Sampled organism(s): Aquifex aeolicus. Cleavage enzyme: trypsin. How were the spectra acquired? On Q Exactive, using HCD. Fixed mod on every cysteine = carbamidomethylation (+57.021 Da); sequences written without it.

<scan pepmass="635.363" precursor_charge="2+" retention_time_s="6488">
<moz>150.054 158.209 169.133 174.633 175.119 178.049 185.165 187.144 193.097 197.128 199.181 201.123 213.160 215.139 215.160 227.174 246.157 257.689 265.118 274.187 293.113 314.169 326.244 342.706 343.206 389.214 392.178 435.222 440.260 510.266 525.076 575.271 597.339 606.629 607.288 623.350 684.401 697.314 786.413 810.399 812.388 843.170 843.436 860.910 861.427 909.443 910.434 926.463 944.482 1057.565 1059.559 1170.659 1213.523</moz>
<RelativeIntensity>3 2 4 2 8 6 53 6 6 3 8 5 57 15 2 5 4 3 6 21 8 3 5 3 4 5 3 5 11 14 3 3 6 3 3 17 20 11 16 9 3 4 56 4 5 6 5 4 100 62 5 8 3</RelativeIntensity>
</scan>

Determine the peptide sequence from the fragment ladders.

Precursor neutral mass is 1268.711 Da (m/z 635.363, charge state 2+).

y ions, from the C-terminus, starting at water plus a proton (19.018):
y1 175.119: +156.101 = R
y2 246.157: +71.038 = A
y4 510.266: +264.109 = a gap that may be T + Y (this step gives no order)
y5 623.350: +113.084 = L/I
y6 786.413: +163.063 = Y
y7 843.436: +57.023 = G
y8 944.482: +101.046 = T
y9 1057.565: +113.083 = L/I
y10 1170.659: +113.094 = L/I
Gap between the last y ion and the whole peptide (MH+): 99.06 = V

Beginning at a proton (1.007), read the b ions from the N-terminus:
b2 213.160: +212.153 = a gap that may be L/I + V (this step gives no order)
b3 326.244: +113.084 = L/I

Combined: VLLTGYL<gap 264.109>AR. These steps give only the mass of each gap. Any L could be I.

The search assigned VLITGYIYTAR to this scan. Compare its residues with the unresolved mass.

Gap 264.109 -> YT (264.111)
Peptide mass: 1268.713 Da (calculated).

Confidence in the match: good
Close rivals: VLITGYLYTAR (speculative)
Marked peaks for the first candidate:
944.482,y8
1057.565,y9
213.160,b2
843.436,y7
185.165,a2
623.350,y5
786.413,y6
215.139,int. IT
510.266,y4
175.119,y1
199.181,int. LI-28
1170.659,y10
265.118,int. YT
187.144,int. IT-28
326.244,b3
227.174,int. LI
435.222,int. ITGY
246.157,y2
197.128,int. IT-18